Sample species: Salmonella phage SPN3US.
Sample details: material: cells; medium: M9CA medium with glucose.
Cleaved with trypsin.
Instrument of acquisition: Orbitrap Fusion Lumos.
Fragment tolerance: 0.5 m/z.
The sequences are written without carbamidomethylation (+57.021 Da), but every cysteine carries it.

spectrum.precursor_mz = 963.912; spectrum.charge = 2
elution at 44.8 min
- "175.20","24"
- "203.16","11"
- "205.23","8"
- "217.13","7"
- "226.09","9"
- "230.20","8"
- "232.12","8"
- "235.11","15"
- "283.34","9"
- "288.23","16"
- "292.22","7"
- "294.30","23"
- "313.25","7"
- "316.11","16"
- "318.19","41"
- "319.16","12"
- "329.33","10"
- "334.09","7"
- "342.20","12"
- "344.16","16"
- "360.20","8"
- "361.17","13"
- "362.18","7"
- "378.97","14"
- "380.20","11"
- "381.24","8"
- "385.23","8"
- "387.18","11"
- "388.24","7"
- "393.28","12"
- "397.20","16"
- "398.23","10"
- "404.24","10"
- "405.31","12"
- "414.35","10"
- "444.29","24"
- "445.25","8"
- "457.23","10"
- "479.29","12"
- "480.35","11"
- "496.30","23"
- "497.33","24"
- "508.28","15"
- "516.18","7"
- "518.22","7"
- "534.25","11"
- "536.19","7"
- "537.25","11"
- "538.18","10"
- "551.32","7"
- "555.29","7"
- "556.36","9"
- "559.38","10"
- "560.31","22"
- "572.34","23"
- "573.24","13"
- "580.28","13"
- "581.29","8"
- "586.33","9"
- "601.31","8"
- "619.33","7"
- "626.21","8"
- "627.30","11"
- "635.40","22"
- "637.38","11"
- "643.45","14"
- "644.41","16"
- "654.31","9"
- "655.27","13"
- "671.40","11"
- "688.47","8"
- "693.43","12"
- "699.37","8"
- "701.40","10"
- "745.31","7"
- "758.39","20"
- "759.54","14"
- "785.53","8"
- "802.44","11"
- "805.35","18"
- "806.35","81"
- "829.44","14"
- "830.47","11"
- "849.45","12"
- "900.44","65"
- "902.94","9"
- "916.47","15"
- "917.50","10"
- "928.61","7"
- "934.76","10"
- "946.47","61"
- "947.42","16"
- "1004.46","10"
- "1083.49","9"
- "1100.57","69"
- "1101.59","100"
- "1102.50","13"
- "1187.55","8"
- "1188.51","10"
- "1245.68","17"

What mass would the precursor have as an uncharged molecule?
It comes to 1925.809 Da, via (m/z − 1.00728) × 2.

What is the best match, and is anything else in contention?
SDDMSM[+15.9949]GSPSSAGEQGVLR
How sure: highly likely, 90%
Other possibilities: SDDM[+15.9949]SMGSPSSAGEQGVLR, less likely, 5%
The fragments leave the site open.

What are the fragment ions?
- 175.20: y1
- 203.16: b2
- 288.23: y2
- 318.19: b3
- 387.18: y3
- 444.29: y4
- 445.25: y4 M+1
- 518.22: b5-H2O
- 536.19: b5
- 555.29: y5-NH3
- 572.34: y5
- 655.27: a6
- 701.40: y6
- 758.39: y7
- 805.35: y16++
- 829.44: y8
- 916.47: y9
- 917.50: y9 M+1
- 1083.49: y11-NH3
- 1100.57: y11
- 1187.55: y12

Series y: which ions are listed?
y1, y2, y3, y4, y5, y6, y7, y8, y9, y11, y12 and y16.

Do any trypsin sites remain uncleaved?
Missed cleavages: none.

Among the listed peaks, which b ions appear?
b2, b3 and b5.

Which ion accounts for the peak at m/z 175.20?
m/z 175.20 is y1: the last residue (R), charge 1+.